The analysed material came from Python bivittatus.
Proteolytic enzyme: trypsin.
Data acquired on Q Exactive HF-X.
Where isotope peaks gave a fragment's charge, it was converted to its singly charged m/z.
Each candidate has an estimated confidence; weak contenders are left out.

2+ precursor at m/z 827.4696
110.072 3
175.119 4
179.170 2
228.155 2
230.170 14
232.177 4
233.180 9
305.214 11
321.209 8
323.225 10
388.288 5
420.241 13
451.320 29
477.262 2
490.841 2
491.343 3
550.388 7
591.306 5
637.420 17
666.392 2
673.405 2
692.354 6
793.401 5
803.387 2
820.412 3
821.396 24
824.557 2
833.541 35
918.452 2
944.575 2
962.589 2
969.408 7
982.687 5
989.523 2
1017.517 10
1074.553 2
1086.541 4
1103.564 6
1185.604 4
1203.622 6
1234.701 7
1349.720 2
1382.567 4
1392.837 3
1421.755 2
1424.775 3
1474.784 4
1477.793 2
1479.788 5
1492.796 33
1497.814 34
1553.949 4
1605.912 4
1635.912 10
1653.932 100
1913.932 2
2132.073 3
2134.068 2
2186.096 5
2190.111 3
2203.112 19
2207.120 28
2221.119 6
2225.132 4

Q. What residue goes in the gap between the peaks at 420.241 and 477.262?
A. A difference of 57.021 is observed; it matches glycine (G), residue mass 57.021.

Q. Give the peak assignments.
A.
m/z 451.320: y1 +K[+304.2071]
m/z 550.388: y2 +V
m/z 637.420: y3 +S
m/z 833.541: y5 +PV
m/z 962.589: y6 +Q[+0.9840]
m/z 1234.701: y9 +GNT
m/z 420.241: b1 +[+304.2071]-D
m/z 477.262: b2 +G
m/z 591.306: b3 +N
m/z 692.354: b4 +T
m/z 821.396: b5 +Q[+0.9840]
m/z 918.452: b6 +P
m/z 1017.517: b7 +V
m/z 1203.622: b9 +SV
m/z 944.575: y6-H2O
m/z 803.387: b5-H2O
m/z 1086.541: b8-H2O
m/z 1185.604: b9-H2O
m/z 793.401: a5
m/z 989.523: a7
m/z 1653.932: precursor
m/z 305.214: tag ion

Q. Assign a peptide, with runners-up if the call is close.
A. [+304.2071]-DGNTQ[+0.9840]PVSVK[+304.2071], high

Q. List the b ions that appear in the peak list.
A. b1, b2, b3, b4, b5, b6, b7 and b9.

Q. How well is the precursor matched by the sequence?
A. The mass error is +1.0 ppm, as the calculated m/z is 827.4688.